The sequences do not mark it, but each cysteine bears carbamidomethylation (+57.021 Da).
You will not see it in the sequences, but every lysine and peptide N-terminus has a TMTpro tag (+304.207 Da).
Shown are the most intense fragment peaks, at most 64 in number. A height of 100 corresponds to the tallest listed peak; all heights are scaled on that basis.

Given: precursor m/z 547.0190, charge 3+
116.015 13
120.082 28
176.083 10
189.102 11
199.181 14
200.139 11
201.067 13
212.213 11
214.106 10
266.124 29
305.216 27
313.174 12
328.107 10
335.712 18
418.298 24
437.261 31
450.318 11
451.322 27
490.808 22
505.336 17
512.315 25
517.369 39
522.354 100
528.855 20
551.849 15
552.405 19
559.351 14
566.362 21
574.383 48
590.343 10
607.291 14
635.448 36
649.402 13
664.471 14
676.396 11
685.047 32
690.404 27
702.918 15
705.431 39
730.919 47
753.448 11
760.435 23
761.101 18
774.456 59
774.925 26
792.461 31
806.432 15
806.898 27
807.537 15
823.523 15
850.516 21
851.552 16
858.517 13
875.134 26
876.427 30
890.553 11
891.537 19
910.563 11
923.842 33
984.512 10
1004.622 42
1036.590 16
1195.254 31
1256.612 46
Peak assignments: 451.322 (y1 +K); 522.354 (y2 +A); 635.448 (y3 +L); 418.298 (b1 +L); 517.369 (b2 +V); 574.383 (b3 +G); 705.431 (b4 +M); 792.461 (b5 +S); 891.537 (b6 +V); 1004.622 (b7 +L); 505.336 (y2-NH3); 774.456 (b5-H2O); 305.216 (intact tag)
Sequences that fit:
  LVGMSVLLAK (confidence 99%)
Chemical formula: C63[13C]14H137N13[15N]4O18S; Theoretical neutral mass: 1638.0399 Da; Error: -2.9 ppm; Share of listed intensity explained: 34%; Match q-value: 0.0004; Species: Homo sapiens; Precursor neutral mass: 1638.035 Da

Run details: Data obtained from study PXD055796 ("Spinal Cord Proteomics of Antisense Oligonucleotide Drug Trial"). The sample comes from Homo sapiens. Proteins were proteolysed with trypsin. Which instrument and fragmentation? Orbitrap Astral and HCD.